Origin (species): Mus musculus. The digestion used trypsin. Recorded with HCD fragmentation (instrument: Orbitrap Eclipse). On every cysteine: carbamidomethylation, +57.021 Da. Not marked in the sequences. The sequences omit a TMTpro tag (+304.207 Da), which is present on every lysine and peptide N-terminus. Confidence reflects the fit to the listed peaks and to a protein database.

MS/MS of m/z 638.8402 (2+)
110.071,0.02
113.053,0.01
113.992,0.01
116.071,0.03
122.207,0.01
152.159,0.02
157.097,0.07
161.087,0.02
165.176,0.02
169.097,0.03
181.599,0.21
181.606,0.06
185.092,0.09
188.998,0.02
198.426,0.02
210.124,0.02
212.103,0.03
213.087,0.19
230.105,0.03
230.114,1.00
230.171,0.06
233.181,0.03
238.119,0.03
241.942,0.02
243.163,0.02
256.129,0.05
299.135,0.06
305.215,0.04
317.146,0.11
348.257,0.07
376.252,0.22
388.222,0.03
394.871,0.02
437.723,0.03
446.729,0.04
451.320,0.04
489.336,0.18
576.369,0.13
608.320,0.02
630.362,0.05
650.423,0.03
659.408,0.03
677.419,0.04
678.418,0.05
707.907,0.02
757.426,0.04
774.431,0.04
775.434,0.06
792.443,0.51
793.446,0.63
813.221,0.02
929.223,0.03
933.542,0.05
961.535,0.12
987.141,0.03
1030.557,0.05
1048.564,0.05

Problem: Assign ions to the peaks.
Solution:
m/z 157.097: internal-SP-CO
m/z 169.097: internal-PA
m/z 185.092: internal-SP
m/z 212.103: y2-H2O
m/z 213.087: y2-NH3
m/z 230.114: y2
m/z 238.119: internal-PAS-H2O
m/z 256.129: internal-PAS
m/z 299.135: y3-H2O
m/z 305.215: cleaved tag
m/z 317.146: y3
m/z 348.257: a1
m/z 376.252: b1
m/z 489.336: b2
m/z 576.369: b3
m/z 659.408: b4-H2O
m/z 677.419: b4
m/z 774.431: b5-H2O
m/z 792.443: b5

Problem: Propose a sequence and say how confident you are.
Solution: ALSTDPASPN
Confidence: 0.99
Next best: none close

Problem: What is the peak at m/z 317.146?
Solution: m/z 317.146 is y3: the last 3 residues (SPN), charge 1+.

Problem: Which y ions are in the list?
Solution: y2 and y3.